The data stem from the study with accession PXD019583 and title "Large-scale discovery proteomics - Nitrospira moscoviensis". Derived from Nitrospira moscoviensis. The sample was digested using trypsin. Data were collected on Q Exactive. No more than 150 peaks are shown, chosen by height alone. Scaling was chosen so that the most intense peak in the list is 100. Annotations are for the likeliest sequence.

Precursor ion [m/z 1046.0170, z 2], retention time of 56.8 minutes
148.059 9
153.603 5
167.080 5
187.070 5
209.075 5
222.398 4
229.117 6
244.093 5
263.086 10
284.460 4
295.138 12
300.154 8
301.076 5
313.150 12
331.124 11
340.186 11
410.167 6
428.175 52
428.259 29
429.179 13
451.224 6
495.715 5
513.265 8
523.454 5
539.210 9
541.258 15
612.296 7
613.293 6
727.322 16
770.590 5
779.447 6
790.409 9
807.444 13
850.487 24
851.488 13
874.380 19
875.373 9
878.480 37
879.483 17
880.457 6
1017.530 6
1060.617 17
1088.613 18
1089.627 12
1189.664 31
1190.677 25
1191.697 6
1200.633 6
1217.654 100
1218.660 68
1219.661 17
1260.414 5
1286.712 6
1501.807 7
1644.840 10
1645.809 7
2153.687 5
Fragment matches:
| m/z | ion |
|---|---|
| 148.059 | y1 |
| 187.070 | int AD |
| 229.117 | int DL |
| 244.093 | int QD |
| 263.086 | y2 |
| 295.138 | int PSQ-18 |
| 300.154 | int DLA |
| 313.150 | int PSQ |
| 331.124 | int SQD |
| 340.186 | int PLE |
| 428.175 | int PSQD |
| 428.259 | b4 |
| 429.179 | int PSQD 13C |
| 451.224 | int PPGQA |
| 541.258 | int PSQDL |
| 612.296 | int PSQDLA |
| 779.447 | a8 |
| 790.409 | b8-17 |
| 807.444 | b8 |
| 850.487 | a9 |
| 851.488 | a9 13C |
| 874.380 | y8 |
| 878.480 | b9 |
| 879.483 | b9 13C |
| 1060.617 | a11 |
| 1088.613 | b11 |
| 1189.664 | a12 |
| 1190.677 | a12 13C |
| 1200.633 | b12-17 |
| 1217.654 | b12 |
| 1218.660 | b12 13C |
| 1219.661 | b12 13C2 |
| 1644.840 | b16 |
Sequence: LSARPPGQAPLEPSQDLADE 90%
Formula: C89H143N25O33; Theoretical neutral mass: 2090.0280 Da; Precursor error: -4.1 ppm; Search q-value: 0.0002; Order taken from the database: L1-R4, P5-Q8, P10-L11, P13-D16, L17-A18